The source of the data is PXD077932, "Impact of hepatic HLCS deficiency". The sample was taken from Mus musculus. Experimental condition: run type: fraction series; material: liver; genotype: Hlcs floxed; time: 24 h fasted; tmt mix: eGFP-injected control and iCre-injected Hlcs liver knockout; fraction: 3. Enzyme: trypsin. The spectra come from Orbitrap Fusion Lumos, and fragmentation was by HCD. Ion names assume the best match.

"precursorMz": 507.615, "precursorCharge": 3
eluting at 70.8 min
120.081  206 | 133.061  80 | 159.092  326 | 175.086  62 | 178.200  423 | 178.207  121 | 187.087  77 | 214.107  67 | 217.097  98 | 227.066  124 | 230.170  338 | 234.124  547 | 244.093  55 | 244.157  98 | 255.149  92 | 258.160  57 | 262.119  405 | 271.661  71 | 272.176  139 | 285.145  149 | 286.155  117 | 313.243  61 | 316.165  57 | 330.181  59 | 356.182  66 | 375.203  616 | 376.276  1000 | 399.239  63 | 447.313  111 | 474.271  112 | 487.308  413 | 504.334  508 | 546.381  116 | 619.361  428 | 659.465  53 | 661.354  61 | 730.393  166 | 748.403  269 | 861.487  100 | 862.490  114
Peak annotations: y1 376.276; y2 504.334; y3 619.361; y4 748.403; y5 861.487; b2 262.119; b3 375.203; b4 474.271; y2-NH3 487.308; y2-NH3++ 244.157; y4-H2O 730.393; a2 234.124; internal-DQ 244.093; internal-VW-CO 258.160; internal-VW 286.155; internal-IVW 399.239; F immonium 120.081; W immonium 159.092; cleaved tag 230.170
Sequences that fit:
  NFIVWLEDQK[TMT6plex] (confidence 99%)
Modified residues: a TMT 6/10/11-plex tag on K10; Chemical formula: C69[13C]4H110N15[15N]O19; Monoisotopic mass: 1519.8238 Da; Share of listed intensity explained: 73%; Bonds covered: 8 of 9; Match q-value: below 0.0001; Protein: RNA transcription, translation and transport factor protein (RTRAF, Q9CQE8); Position in protein: 27-36; Species: Mus musculus; Precursor neutral mass: 1519.823 Da; Stretches of unproven order: N1-F2